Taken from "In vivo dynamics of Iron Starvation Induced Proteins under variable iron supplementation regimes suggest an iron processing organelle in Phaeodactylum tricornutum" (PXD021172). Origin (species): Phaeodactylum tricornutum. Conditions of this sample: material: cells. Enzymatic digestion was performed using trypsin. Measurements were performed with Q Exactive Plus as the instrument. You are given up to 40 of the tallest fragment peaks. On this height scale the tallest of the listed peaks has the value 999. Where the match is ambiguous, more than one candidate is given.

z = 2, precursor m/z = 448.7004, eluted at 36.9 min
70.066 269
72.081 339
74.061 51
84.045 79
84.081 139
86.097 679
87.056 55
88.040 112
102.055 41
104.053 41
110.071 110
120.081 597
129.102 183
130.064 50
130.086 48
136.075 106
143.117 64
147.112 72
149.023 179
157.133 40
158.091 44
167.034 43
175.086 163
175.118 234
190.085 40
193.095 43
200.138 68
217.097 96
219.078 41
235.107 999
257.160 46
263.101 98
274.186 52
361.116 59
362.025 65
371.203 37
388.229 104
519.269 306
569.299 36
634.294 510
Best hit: DFDMNVR [firm, 99%]
Mods: none
Elemental formula: C37H57N11O13S
Precursor error: +0.5 ppm
Matched intensity: 57%
Cleavages seen: 5 of 6
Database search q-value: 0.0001
From protein: NAD-dependent epimerase/dehydratase domain-containing protein (PTTT1_LOCUS29762, A0A8J9TFB8)
Order not fixed by the main ion series: D1-F2
Peak identities: V immonium at 72.081, N immonium at 87.056, a1 at 88.040, M immonium at 104.053, F immonium at 120.081, y1-NH3 at 158.091, y1 at 175.118, a2 at 235.107, y2-NH3 at 257.160, b2 at 263.101, y2 at 274.186, int. DMN at 361.116, y3-NH3 at 371.203, y3 at 388.229, y4 at 519.269, y5 at 634.294